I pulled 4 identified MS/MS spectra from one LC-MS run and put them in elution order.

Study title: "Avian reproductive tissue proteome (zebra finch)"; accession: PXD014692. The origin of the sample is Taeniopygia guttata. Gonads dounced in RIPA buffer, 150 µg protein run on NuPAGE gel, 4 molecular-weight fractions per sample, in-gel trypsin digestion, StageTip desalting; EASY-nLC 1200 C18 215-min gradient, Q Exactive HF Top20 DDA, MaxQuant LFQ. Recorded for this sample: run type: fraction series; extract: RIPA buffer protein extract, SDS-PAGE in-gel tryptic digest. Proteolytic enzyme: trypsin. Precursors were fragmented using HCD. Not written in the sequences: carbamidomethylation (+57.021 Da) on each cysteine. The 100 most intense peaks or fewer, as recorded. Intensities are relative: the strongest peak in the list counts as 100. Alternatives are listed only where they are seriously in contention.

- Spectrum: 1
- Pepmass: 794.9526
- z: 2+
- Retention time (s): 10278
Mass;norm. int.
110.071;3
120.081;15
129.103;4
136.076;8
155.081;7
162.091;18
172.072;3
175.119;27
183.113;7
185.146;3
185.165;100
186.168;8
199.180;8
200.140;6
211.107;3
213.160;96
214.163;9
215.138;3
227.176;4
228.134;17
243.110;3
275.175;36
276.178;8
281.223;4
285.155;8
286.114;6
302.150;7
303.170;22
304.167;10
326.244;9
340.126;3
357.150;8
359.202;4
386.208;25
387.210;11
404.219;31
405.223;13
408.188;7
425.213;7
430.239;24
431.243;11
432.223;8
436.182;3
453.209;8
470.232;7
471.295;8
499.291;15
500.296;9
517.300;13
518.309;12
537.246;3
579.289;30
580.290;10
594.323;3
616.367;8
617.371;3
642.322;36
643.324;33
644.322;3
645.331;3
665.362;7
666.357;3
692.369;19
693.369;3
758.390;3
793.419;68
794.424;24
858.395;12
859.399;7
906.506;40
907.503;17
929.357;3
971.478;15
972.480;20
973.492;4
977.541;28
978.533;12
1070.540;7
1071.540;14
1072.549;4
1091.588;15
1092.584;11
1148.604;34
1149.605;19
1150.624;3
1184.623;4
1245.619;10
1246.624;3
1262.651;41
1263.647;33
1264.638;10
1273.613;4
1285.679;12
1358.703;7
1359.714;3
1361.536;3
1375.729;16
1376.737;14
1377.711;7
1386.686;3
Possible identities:
  LVINGNAITIFQER picked at isotope +1 | near certain, 99%
Identified fragments:
F immonium 120.081
int. NG 172.072
y1 175.119
a2 185.165
a2 isotope 186.168
int. IN-CO 200.140
b2 213.160
b2 isotope 214.163
int. IT 215.138
int. IN 228.134
int. GNA 243.110
int. ING 285.155
int. NGN 286.114
b3 326.244
int. NGNA 357.150
y3 432.223
y4 579.289
y4 isotope 580.290
b6-NH3 594.323
b7-NH3 665.362
y5 692.369
y5 isotope 693.369
y7 906.506
y7 isotope 907.503
y8 977.541
y9 1091.588
y9 isotope 1092.584
y10 1148.604
y10 isotope 1149.605
y11-NH3 1245.619
y11-NH3 isotope 1246.624
y11 1262.651
y11 isotope 1263.647
y12-NH3 1358.703
y12-NH3 isotope 1359.714
y12 1375.729
y12 isotope 1376.737

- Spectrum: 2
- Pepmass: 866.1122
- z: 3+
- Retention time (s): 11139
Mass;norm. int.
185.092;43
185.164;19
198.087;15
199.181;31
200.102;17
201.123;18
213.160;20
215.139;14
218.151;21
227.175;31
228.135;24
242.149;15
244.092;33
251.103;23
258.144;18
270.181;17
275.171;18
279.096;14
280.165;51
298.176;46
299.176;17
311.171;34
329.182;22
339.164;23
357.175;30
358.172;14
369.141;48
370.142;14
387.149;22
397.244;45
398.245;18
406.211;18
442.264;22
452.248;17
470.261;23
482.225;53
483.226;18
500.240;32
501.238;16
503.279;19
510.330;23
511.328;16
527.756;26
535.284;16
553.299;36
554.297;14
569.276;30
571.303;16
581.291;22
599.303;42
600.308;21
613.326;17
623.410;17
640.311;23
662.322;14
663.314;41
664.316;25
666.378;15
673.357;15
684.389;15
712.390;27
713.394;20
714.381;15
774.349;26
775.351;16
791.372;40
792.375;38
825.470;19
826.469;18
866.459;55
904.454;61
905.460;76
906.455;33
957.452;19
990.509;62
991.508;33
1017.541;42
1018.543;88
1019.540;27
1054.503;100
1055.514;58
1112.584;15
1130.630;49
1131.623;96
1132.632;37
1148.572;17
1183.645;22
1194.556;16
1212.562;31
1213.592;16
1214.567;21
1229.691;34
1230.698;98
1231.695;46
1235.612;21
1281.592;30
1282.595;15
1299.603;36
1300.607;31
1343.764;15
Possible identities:
  EGGLLTLTGAQAALSGTPGM[+15.9949]IAYGMAK picked at isotope +1 | very likely, 95%
Identified fragments:
y2-NH3 201.123
y2 218.151
int. GGL 228.135
b3 244.092
int. LSG 258.144
a4 329.182
b4-H2O 339.164
b4 357.175
int. TGAQ 358.172
y4 406.211
a5 442.264
b5-H2O 452.248
b5 470.261
y10^2+ 527.756
b6-H2O 553.299
b6-H2O isotope 554.297
y5 569.276
b6 571.303
y6 640.311
b7-H2O 666.378
b7 684.389
y9 957.452
y10-CH4SO 990.509
y10-CH4SO isotope 991.508
y10 1054.503
y10 isotope 1055.514
b12 1112.584
y12-CH4SO 1148.572
b13 1183.645
y12-H2O 1194.556
y12 1212.562
y13-CH4SO 1235.612
y13-H2O 1281.592
y13-H2O isotope 1282.595
y13 1299.603
y13 isotope 1300.607

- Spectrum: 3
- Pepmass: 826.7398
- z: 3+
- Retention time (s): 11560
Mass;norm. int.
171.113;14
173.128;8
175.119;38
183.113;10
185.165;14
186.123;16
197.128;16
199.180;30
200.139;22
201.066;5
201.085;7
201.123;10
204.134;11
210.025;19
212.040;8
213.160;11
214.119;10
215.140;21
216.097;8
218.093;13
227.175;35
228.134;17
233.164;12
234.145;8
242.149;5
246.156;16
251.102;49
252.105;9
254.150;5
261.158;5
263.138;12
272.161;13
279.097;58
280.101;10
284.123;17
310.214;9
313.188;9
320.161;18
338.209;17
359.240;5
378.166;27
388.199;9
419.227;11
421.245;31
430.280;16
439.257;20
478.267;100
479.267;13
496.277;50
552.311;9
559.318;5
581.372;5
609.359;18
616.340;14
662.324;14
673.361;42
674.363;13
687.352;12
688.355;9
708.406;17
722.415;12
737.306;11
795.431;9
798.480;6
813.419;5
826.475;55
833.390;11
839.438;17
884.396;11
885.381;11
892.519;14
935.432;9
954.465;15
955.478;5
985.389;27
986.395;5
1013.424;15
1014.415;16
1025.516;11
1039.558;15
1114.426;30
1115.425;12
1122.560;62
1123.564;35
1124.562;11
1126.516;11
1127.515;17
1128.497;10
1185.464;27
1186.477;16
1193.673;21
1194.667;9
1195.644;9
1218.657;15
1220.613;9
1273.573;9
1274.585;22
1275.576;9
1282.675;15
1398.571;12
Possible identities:
  GVYVIGSCGFDSIPADMGVLYTR picked at isotope +1 | very likely, 90%
Identified fragments:
y1 175.119
b3 320.161
b4 419.227
y4 552.311
y6 708.406
y7 839.438
y8 954.465
y9 1025.516
y10 1122.560
y10 isotope 1123.564
y10 2nd isotope 1124.562

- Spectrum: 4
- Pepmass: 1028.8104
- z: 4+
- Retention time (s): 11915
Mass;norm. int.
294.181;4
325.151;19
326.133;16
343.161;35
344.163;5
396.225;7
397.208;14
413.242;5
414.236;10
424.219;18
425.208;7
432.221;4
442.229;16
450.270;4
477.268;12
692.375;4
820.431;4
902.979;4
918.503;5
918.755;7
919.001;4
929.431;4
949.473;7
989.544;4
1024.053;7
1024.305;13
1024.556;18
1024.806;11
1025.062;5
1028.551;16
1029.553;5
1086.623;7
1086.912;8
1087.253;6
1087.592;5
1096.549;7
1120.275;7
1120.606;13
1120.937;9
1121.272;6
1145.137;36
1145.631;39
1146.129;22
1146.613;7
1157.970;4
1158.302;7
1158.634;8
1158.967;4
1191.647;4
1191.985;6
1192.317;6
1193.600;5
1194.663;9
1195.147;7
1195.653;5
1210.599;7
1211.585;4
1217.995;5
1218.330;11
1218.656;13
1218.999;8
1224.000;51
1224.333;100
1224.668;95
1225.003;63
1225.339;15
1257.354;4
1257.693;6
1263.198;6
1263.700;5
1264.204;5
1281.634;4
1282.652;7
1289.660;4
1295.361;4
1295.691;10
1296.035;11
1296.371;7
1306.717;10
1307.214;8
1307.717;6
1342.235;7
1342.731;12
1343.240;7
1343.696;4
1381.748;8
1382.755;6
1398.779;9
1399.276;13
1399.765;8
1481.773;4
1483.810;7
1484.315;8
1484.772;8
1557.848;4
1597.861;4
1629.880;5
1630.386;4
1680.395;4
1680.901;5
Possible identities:
  QVDVPTLTGSFGILASHVPTLQVLRPGVVTVHAEDGTATK picked at isotope +1 | near certain, 99%
Identified fragments:
b3-H2O 325.151
b3-NH3 326.133
b3 343.161
b3 isotope 344.163
int. PTLT 413.242
a4 414.236
b4-H2O 424.219
b4-NH3 425.208
b4 442.229
y5 477.268
b18-H2O^2+ 902.979
y9 929.431
y19^2+ 989.544
prec-H2O^4+ 1024.053
prec-NH3^4+ 1024.305
prec-NH3^4+ isotope 1024.556
prec-NH3^4+ 2nd isotope 1024.806
prec-NH3^4+ 3rd isotope 1025.062
y33^3+ 1120.275
y33^3+ isotope 1120.606
y33^3+ 2nd isotope 1120.937
y33^3+ 3rd isotope 1121.272
y22^2+ 1145.137
y22^2+ isotope 1145.631
y22^2+ 2nd isotope 1146.129
y34^3+ 1157.970
y34^3+ isotope 1158.302
y34^3+ 2nd isotope 1158.634
y34^3+ 3rd isotope 1158.967
y35^3+ 1191.647
y35^3+ isotope 1191.985
y35^3+ 2nd isotope 1192.317
y23^2+ 1194.663
y12-H2O 1210.599
y12-NH3 1211.585
y36^3+ 1224.000
y36^3+ isotope 1224.333
y36^3+ 2nd isotope 1224.668
y36^3+ 3rd isotope 1225.003
y24^2+ 1263.198
y24^2+ isotope 1263.700
y24^2+ 2nd isotope 1264.204
y38^3+ 1295.361
y38^3+ isotope 1295.691
y38^3+ 2nd isotope 1296.035
y38^3+ 3rd isotope 1296.371
y25^2+ 1306.717
y25^2+ isotope 1307.214
y25^2+ 2nd isotope 1307.717
y26^2+ 1342.235
y26^2+ isotope 1342.731
y26^2+ 2nd isotope 1343.240
y27^2+ 1398.779
y27^2+ isotope 1399.276
y15 1481.773
y29^2+ 1483.810
y29^2+ isotope 1484.315